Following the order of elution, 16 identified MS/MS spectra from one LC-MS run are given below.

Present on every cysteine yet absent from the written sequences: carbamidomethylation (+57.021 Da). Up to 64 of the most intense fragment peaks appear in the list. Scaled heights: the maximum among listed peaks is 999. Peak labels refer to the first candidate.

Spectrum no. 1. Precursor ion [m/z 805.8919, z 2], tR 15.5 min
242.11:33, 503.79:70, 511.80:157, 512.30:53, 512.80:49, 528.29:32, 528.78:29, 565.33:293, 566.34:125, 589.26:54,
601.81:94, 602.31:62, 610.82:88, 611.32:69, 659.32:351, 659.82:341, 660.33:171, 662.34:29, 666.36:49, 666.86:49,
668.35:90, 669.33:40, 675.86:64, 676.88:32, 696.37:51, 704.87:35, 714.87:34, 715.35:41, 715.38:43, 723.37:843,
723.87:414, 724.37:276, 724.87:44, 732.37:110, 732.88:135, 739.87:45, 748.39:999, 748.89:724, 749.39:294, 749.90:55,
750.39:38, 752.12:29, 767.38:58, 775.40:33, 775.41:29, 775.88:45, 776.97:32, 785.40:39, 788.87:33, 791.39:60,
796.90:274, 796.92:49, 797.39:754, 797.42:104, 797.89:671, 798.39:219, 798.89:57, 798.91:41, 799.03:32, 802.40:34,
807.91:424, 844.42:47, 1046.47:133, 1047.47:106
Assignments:
242.11: b3-H2O
511.80: y8^2
565.33: y4
566.34: y4 13C
589.26: b6
601.81: b11^2
610.82: y10-H2O^2
659.32: b12^2
662.34: y5-H2O
704.87: y12^2
723.37: b13^2
748.39: y13^2
767.38: y6
796.90: precursor-H2O^2
844.42: b8
1046.47: b10
1047.47: b10 13C
Likeliest peptide: DSGISEVRSDRDKF
ID confidence: confident
Monoisotopic mass: 1609.7696 Da
Error: -0.2 ppm
Stretches of unproven order: G3-E6, V7-R8, S9-D10

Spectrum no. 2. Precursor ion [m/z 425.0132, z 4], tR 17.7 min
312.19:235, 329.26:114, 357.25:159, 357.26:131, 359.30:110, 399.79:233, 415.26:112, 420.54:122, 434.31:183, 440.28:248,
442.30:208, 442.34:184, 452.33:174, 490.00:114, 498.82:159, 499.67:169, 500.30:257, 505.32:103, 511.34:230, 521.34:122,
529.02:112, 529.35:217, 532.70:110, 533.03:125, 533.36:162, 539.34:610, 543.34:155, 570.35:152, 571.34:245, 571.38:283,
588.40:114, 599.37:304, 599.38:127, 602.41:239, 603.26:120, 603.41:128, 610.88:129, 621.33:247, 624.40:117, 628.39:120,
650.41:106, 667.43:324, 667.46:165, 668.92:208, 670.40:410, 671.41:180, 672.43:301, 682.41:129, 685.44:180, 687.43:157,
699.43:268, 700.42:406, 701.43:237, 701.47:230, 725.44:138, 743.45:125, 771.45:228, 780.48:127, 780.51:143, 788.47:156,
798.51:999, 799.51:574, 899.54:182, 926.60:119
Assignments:
329.26: a3
357.25: b3
359.30: y3
399.79: y7^2
452.33: b4-H2O
498.82: b9^2
539.34: b10-H2O^2
571.38: b5
602.41: y5
603.26: y5 13C
672.43: a6
682.41: b6-H2O
700.42: b6
701.43: y6
771.45: b7
798.51: y7 or y14^2
899.54: b8
926.60: y8
Likeliest peptide: TVRLTEAKPVDKVKL
ID confidence: confident
Monoisotopic mass: 1696.0247 Da
Error: -0.6 ppm
Stretches of unproven order: T1-R3, L4-T5, D11-K12, V13-L15

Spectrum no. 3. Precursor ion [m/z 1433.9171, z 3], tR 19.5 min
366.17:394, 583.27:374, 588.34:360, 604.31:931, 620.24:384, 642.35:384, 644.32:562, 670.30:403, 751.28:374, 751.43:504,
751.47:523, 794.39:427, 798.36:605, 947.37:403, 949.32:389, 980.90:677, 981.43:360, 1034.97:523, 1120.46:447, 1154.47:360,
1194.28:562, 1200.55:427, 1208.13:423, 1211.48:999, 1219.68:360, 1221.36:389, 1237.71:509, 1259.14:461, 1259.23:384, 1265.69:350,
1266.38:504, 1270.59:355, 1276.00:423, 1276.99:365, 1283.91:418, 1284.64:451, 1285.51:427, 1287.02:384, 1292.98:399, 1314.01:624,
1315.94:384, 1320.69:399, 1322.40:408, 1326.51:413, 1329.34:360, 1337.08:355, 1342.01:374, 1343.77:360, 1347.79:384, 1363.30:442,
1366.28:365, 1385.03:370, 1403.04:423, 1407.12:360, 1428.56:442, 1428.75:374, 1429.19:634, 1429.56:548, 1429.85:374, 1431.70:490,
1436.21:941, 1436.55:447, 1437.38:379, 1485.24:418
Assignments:
670.30: b6
798.36: b7
947.37: y8
980.90: b19^2
1154.47: b22^2 or b10-H2O
1211.48: b23^2
1284.64: y22^2
1342.01: y24^2
Likeliest peptide: NNQGQQQNMESSGSQGGRAPSYDQPDYGQQDSYDQQSGY
ID confidence: probable
Monoisotopic mass: 4298.7340 Da
Error: -1.1 ppm
Stretches of unproven order: N1-Q6, N8-Q15, R18-A19, P20-D23, Q24-D31, S32-Y39

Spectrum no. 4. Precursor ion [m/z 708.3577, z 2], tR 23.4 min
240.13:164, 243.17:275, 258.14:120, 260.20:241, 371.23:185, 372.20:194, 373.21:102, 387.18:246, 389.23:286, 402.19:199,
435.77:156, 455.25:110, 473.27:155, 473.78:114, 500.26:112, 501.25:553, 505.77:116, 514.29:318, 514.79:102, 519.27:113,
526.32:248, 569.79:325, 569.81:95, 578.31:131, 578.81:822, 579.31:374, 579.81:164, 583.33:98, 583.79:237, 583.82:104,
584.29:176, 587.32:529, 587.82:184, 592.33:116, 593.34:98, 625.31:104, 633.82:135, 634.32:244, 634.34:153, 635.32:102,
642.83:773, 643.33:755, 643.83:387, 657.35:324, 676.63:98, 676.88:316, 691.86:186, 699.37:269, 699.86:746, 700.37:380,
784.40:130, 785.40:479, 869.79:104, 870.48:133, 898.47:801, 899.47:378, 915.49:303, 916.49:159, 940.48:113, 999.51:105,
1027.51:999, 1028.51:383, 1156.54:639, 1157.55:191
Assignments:
243.17: y2-NH3
260.20: y2
371.23: y3-H2O
372.20: y3-NH3
389.23: y3
402.19: b4
473.27: a5
500.26: y4-H2O
501.25: b5
514.29: b9^2
578.81: b10^2
642.83: b11^2
657.35: b6
699.37: precursor-H2O^2
785.40: b7
870.48: a8
898.47: b8
899.47: b8 13C
915.49: y7
916.49: y7 13C
999.51: a9
1027.51: b9
1028.51: b9 13C
1156.54: b10
1157.55: b10 13C
Likeliest peptide: SEGQVRQLEEQL
ID confidence: confident
Monoisotopic mass: 1414.7052 Da
Error: -3.1 ppm
Stretches of unproven order: S1-Q4

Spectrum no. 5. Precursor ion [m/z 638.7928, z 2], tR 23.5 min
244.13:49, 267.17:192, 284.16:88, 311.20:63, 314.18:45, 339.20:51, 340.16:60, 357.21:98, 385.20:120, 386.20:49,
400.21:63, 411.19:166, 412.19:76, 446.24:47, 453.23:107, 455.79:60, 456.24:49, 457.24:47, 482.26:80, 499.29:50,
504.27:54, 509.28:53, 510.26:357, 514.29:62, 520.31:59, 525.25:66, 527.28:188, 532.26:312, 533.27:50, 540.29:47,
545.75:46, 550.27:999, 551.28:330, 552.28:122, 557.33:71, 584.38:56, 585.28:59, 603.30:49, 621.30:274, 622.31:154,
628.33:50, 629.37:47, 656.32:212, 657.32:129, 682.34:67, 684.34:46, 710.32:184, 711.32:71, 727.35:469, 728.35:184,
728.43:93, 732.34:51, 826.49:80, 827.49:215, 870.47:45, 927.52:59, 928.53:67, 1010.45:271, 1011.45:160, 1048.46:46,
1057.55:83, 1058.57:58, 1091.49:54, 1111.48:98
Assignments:
267.17: y2
314.18: b5
400.21: a6
411.19: b6-NH3
453.23: y4
499.29: a7
509.28: b7-H2O
510.26: b7-NH3
527.28: b7
532.26: y5-H2O
550.27: y5
551.28: y5 13C
603.30: y6-H2O
621.30: y6
628.33: a8
656.32: b8
710.32: b9-NH3
711.32: b9-NH3 13C
727.35: b9
728.35: b9 13C
732.34: y7-H2O
1010.45: b12
1011.45: b12 13C
1091.49: y11
1111.48: b13
Likeliest peptide: GGAAGNVEAPGETF
ID confidence: confident
Monoisotopic mass: 1275.5731 Da
Error: -1.6 ppm
Stretches of unproven order: G1-A3, A4-G5, N6-V7, G11-E12

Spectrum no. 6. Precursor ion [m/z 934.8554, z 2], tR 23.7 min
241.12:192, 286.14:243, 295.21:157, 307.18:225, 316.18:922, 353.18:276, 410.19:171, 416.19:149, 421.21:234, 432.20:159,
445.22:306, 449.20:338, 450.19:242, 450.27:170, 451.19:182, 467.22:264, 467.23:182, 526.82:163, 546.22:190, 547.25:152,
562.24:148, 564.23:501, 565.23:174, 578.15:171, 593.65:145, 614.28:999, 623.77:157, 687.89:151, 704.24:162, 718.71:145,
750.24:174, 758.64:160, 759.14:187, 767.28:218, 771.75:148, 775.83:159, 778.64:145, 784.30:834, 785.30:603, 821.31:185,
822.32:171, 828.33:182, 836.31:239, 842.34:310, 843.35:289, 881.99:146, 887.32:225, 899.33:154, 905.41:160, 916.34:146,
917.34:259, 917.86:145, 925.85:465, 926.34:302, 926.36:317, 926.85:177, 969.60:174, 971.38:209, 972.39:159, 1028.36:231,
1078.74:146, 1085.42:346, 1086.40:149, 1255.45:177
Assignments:
286.14: b5
353.18: y3
410.19: y4
421.21: a6
449.20: b6
467.22: y5
546.22: b7-H2O
564.23: b7
565.23: b7 13C
614.28: y6
767.28: y8-H2O or b9-NH3
784.30: b9
842.34: y9
925.85: precursor-H2O^2
971.38: y10
972.39: y10 13C
1085.42: y11
1086.40: y11 13C
1255.45: b14
Likeliest peptide: GGGGGYDGYNEGGNFGGGNY
ID confidence: confident
Monoisotopic mass: 1867.7034 Da
Error: -3.8 ppm
Stretches of unproven order: G8-Y9, G12-N14, G18-Y20

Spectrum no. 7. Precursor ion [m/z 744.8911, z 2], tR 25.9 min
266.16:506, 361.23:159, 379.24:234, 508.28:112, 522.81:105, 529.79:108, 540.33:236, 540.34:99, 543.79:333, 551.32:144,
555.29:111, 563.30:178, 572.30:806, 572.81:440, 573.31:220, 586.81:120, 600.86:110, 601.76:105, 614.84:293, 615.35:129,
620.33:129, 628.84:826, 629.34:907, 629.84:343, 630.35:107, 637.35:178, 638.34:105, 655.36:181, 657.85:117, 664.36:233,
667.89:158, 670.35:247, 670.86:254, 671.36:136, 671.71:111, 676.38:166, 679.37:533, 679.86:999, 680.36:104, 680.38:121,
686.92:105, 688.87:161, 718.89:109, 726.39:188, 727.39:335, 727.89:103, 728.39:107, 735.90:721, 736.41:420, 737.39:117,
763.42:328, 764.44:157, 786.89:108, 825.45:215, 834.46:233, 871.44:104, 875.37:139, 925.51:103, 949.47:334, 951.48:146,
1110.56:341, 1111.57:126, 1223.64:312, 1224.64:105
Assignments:
266.16: b2
361.23: b3-H2O
379.24: b3
508.28: b4
540.33: y5
543.79: b10^2
572.30: b11^2
628.84: b12^2
637.35: y6-H2O
655.36: y6
664.36: b6
676.38: y13^2
679.37: b13^2
726.39: y7
735.90: precursor-H2O^2
763.42: b7
764.44: b7 13C
825.45: y8
834.46: b8
949.47: b9
1110.56: y11
1111.57: y11 13C
1223.64: y12
1224.64: y12 13C
Likeliest peptide: HQIEGVVADHGLTL
ID confidence: confident
Monoisotopic mass: 1487.7732 Da
Error: -3.8 ppm
Stretches of unproven order: G5-V6

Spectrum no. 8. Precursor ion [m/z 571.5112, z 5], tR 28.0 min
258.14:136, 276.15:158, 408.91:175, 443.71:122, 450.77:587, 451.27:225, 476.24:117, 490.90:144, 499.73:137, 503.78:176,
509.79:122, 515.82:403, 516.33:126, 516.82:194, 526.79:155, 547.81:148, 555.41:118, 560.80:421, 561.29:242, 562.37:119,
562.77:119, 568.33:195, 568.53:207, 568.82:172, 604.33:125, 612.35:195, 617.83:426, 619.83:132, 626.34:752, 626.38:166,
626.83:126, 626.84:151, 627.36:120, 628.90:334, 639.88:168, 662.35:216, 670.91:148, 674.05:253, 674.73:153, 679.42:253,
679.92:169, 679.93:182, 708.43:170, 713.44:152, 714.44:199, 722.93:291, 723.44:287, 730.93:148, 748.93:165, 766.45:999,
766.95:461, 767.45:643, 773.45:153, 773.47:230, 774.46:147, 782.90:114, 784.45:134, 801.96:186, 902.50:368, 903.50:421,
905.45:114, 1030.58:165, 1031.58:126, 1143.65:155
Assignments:
515.82: y9^2
626.34: b11^2
628.90: y11^2
679.42: b6
722.93: y13^2
748.93: b14^2
766.45: y14^2
773.47: y7
774.46: y7 13C
801.96: y15^2
902.50: y8
903.50: b17-H2O^2
905.45: b8-H2O
1030.58: y9
1031.58: y9 13C
1143.65: y10
Likeliest peptide: DGKIKHEDTNLASSTIIKEGIDRTVL
ID confidence: probable
Monoisotopic mass: 2852.5244 Da
Error: -1.7 ppm
Stretches of unproven order: D1-H6, E7-L11, G20-L26

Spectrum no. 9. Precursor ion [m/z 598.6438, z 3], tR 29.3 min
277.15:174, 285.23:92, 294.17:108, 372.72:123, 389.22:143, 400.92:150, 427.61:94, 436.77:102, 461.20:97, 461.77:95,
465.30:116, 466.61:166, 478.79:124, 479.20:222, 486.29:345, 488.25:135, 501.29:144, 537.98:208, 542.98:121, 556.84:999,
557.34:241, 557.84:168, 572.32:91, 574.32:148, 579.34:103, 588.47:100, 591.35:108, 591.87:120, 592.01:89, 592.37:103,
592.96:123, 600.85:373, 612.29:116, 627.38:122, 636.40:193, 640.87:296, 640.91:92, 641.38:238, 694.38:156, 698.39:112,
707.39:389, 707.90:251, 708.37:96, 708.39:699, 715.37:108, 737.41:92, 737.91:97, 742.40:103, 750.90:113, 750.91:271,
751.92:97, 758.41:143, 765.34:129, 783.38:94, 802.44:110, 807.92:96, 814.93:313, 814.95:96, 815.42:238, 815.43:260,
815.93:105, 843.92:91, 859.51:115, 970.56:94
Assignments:
285.23: b2
294.17: y2
372.72: b6^2
478.79: b8^2
556.84: b10^2
592.96: precursor-H2O^3
707.39: b13^2
750.91: b14^2
814.93: b15^2
Likeliest peptide: RKLGCEVLGVSVDSQF
ID confidence: confident
Monoisotopic mass: 1792.9142 Da
Error: -2.6 ppm
Stretches of unproven order: R1-K2, L3-E6, V7-L8, G9-V10, S11-D13

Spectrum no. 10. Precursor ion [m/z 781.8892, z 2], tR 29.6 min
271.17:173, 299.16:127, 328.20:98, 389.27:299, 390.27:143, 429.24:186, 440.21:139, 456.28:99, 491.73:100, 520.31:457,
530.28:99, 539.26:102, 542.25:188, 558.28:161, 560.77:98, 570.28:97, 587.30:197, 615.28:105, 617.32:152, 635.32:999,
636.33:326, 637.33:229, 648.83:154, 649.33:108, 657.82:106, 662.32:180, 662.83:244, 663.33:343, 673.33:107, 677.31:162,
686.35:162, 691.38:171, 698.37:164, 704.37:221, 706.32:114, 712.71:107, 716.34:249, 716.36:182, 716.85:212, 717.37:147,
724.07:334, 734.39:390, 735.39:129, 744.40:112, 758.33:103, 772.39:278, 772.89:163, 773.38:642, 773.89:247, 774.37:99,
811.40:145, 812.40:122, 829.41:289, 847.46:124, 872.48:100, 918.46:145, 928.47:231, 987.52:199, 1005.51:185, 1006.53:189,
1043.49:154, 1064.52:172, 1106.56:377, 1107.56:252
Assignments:
271.17: b3
328.20: b4
389.27: y3
429.24: a5
440.21: b5-NH3
520.31: y4
530.28: a6
558.28: b6
615.28: b7
617.32: y5-H2O
635.32: y5
636.33: y5 13C
698.37: b8-H2O
716.34: b8
734.39: y6
735.39: y6 13C
773.38: precursor-H2O^2
811.40: b9-H2O
829.41: b9
847.46: y7
928.47: b10
987.52: y9-H2O
1005.51: y9
1043.49: b11
1106.56: y10
1107.56: y10 13C
Likeliest peptide: GVNGETGTLVDMKEL
ID confidence: confident
Monoisotopic mass: 1561.7658 Da
Error: -1.2 ppm
Stretches of unproven order: G1-N3, K13-L15

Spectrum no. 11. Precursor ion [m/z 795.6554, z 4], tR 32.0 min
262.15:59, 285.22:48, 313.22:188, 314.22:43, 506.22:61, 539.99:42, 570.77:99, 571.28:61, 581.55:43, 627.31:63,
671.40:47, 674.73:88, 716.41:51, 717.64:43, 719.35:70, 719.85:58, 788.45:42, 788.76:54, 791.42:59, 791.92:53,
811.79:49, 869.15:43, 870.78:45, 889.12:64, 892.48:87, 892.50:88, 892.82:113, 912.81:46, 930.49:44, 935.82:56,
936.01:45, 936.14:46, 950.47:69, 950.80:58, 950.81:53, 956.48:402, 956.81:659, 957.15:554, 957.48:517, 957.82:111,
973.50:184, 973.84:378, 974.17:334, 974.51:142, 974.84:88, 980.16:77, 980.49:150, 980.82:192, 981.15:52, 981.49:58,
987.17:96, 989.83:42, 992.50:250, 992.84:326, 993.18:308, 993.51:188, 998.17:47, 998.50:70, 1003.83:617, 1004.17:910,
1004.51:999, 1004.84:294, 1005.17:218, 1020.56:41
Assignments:
262.15: y2
313.22: b4
506.22: y4
570.77: y10^2
892.50: b27^3
956.48: y8
973.84: b29^3
980.49: y28^3
992.84: b30^3
1004.17: y29^3
Likeliest peptide: AVAAPPLARQEGKAGPDLPSLPSHALEDEGW
ID confidence: probable
Monoisotopic mass: 3178.6047 Da
Error: -3.8 ppm
Stretches of unproven order: A1-V2, P5-L21, P22-S23, H24-E27, D28-E29

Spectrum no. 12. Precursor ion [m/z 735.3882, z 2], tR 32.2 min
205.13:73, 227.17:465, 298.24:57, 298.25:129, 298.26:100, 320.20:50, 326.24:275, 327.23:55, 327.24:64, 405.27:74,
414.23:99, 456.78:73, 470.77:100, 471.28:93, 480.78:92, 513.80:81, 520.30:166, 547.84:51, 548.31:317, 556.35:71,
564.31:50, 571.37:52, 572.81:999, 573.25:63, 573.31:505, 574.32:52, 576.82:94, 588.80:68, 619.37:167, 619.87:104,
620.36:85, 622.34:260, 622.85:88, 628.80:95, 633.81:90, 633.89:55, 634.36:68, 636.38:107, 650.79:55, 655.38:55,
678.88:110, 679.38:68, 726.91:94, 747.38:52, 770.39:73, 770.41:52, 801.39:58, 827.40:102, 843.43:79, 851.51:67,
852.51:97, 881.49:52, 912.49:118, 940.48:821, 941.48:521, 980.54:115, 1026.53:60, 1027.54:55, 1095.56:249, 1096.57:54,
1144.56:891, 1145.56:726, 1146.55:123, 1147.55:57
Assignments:
205.13: y1
227.17: b2
298.25: a3
326.24: b3
405.27: b4-H2O
548.31: b10^2
572.81: y10^2
576.82: b11^2
619.37: y5 or b6-NH3
622.34: y11^2
636.38: b6
678.88: y12^2
747.38: y6
851.51: b8
980.54: b9
1095.56: b10
1096.57: b10 13C
1144.56: y10
1145.56: y10 13C
Likeliest peptide: [+42.0106]-ALVPGRSKEDGLW
ID confidence: confident
Monoisotopic mass: 1468.7674 Da
Error: -3.8 ppm
Stretches of unproven order: P4-R6

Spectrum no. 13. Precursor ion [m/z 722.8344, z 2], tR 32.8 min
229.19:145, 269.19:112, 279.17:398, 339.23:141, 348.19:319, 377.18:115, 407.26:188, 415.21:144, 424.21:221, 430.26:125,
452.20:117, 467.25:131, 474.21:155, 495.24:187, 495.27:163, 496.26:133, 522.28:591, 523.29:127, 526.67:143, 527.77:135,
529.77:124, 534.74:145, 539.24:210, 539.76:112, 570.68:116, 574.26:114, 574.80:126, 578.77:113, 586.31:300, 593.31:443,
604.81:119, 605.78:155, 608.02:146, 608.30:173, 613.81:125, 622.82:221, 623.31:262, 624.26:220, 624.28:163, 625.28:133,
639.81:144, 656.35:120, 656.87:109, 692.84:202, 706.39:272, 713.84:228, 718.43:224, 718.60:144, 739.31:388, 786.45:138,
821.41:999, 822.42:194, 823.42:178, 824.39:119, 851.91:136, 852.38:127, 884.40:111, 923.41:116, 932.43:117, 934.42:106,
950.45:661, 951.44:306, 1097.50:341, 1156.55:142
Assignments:
279.17: y2
348.19: b3
407.26: y3
467.25: a4
495.24: b4
522.28: y4
523.29: y4 13C
593.31: y5
622.82: y10^2
624.26: b5
706.39: y6
713.84: precursor-H2O^2
739.31: b6
821.41: y7
822.42: y7 13C
852.38: b7
923.41: b8
932.43: y8-H2O
950.45: y8
951.44: y8 13C
1097.50: y9
Likeliest peptide: AEFFEDLADKPY
ID confidence: confident
Monoisotopic mass: 1443.6558 Da
Error: -1.1 ppm
Stretches of unproven order: A1-E2, P11-Y12

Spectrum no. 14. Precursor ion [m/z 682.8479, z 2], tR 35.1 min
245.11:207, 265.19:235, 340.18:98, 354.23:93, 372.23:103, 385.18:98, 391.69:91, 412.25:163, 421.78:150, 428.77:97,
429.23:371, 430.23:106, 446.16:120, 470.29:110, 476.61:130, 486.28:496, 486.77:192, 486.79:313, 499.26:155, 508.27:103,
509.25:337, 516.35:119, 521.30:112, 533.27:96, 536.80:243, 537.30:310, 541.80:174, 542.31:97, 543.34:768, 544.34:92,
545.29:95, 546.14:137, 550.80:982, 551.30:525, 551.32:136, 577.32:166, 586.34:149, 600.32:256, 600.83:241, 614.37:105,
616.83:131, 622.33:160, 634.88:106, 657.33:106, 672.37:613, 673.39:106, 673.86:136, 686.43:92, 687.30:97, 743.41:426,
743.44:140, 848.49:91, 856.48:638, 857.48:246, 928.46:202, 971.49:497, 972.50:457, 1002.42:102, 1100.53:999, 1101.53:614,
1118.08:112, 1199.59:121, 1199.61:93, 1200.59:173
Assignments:
265.19: y2
412.25: b4-H2O
430.23: b4
486.28: b9^2
509.25: y4
543.34: b5
544.34: b5 13C
550.80: b10^2
622.33: y5
672.37: b6
673.39: b6 13C
673.86: precursor-H2O^2
743.41: b7
856.48: b8
857.48: b8 13C
971.49: b9
1100.53: b10
1101.53: b10 13C
1199.59: b11
Likeliest peptide: TAKELEALDEVF
ID confidence: confident
Monoisotopic mass: 1363.6871 Da
Error: -4.3 ppm
Stretches of unproven order: T1-E4

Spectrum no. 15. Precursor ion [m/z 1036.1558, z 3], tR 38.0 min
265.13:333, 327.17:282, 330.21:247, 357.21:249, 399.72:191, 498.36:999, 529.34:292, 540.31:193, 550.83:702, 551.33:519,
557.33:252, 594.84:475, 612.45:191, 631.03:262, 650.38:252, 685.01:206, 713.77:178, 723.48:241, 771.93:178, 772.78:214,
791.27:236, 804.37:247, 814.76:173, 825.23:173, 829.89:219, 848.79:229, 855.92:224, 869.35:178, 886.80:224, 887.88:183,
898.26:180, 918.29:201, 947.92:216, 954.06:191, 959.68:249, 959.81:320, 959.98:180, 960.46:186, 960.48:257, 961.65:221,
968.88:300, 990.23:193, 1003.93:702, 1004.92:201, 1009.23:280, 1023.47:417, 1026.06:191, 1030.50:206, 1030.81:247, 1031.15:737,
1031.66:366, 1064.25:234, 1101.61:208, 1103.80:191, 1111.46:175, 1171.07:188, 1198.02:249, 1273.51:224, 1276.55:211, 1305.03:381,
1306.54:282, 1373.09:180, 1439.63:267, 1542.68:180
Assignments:
330.21: b3
498.36: y4
529.34: a5
540.31: b5-NH3
550.83: y10^2
557.33: b5
886.80: b15^2
959.98: y17^2
1003.93: b17^2
1030.50: precursor-H2O^3
1305.03: b23^2
Likeliest peptide: VMVNLEDEEEPKDEDFSPDGGYIPRIL
ID confidence: probable
Monoisotopic mass: 3105.4489 Da
Error: -1.1 ppm
Stretches of unproven order: V1-V3, N4-L5, E6-E10, P11-D15, F16-S17, P18-I23, P24-L27

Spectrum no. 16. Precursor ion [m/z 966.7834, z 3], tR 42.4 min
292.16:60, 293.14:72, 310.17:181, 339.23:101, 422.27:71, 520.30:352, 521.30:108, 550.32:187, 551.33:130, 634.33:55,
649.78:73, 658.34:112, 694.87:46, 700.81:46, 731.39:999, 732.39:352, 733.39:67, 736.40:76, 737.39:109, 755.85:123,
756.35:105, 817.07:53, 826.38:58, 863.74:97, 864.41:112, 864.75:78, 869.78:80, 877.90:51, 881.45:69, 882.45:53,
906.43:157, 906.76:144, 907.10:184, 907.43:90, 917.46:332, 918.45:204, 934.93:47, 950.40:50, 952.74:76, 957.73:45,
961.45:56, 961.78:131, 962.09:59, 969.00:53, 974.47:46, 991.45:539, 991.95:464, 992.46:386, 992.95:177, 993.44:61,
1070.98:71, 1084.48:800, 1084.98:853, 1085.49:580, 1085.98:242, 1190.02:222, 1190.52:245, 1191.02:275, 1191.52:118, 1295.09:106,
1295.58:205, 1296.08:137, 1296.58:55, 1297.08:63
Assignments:
292.16: y2-H2O
293.14: y2-NH3
310.17: y2
520.30: y4
521.30: y4 13C
634.33: y5
649.78: b13^2
694.87: y11^2
731.39: y6
732.39: y6 13C
737.39: b8-H2O
755.85: b15^2 or b21^3
906.76: b25^3
917.46: y7
918.45: y7 13C
934.93: b18^2
950.40: y16^2
991.45: b19^2
1084.98: b20^2
1190.52: b22^2
1295.58: b24^2
Likeliest peptide: TDHSDAGADELGEVIKDDIWPNPLQY
ID confidence: probable
Monoisotopic mass: 2897.3355 Da
Error: -2.5 ppm
Stretches of unproven order: T1-E10, L11-E13, V14-I15, K16-D18, P23-L24

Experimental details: The sample material stems from Homo sapiens. Retina homogenised, reduced/alkylated, in-solution digestion with trypsin, chymotrypsin or LysC+AspN; Evosep One C18 (30 samples/day), timsTOF Pro 2, positive mode dda-PASEF. Sample details: material: neural retina; clinical group: healthy (no visual impairment). Proteins were proteolysed with chymotrypsin. MS used: timsTOF Pro 2. Low-resolution MS/MS; allow 0.5 m/z on fragment masses.